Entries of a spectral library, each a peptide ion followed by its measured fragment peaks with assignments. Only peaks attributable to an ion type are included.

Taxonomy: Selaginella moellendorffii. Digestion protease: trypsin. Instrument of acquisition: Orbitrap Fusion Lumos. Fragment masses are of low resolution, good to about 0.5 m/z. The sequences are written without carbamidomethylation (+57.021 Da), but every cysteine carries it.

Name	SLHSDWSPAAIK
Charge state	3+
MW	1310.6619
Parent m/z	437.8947
# m/z,intensity,ion
173.18,57,a2+
250.26,347,y5++
293.96,67,y6++
363.89,231,b6++
398.45,259,b7-H2O++
407.43,990,b7++
455.95,49,b8++
499.46,999,y5+
500.47,328,y5+ isotope
526.84,52,b10++
583.18,379,b11++
586.51,159,y6+
726.46,75,b6+
813.54,211,b7+
814.59,82,b7+ isotope
Probability: 95%

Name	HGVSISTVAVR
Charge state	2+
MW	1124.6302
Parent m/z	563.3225
# m/z,intensity,ion
195.20,84,b2+
276.25,73,b3-H2O+
294.21,67,b3+
494.58,66,b5+
545.58,277,y5+
546.43,99,y5+ isotope
554.74,999,precursor-H2O++
614.51,34,y6-H2O+
615.48,40,y6-NH3+
632.45,179,y6+
633.50,77,y6+ isotope
745.70,75,y7+
832.67,374,y8+
833.74,154,y8+ isotope
931.89,179,y9+
932.88,59,y9+ isotope
951.86,33,b10+
988.80,202,y10+
989.76,124,y10+ isotope
Probability: 99%

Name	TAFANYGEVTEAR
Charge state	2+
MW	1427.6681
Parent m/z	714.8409
# m/z,intensity,ion
246.23,38,y2+
320.33,56,b3+
375.31,78,y3+
391.30,57,b4+
476.42,252,y4+
487.40,36,b5-H2O+
488.36,183,b5-NH3+
505.40,54,b5+
575.50,180,y5+
576.47,38,y5+ isotope
629.04,934,y11++
651.42,318,b6-NH3+
652.43,99,b6-NH3+ isotope
668.48,220,b6+
669.57,65,b6+ isotope
704.62,164,y6+
705.84,204,precursor-H2O++
743.63,48,y7-H2O+
761.54,999,y7+
762.52,285,y7+ isotope
837.57,70,b8-NH3+
924.64,416,y8+
925.65,169,y8+ isotope
936.61,101,b9-NH3+
937.71,44,b9-NH3+ isotope
953.62,97,b9+
954.64,35,b9+ isotope
1037.73,48,b10-NH3+
1038.73,464,y9+
1039.67,183,y9+ isotope
1109.78,345,y10+
1110.79,143,y10+ isotope
1183.72,39,b11+
1256.85,98,y11+
1257.95,54,y11+ isotope
Probability: 99%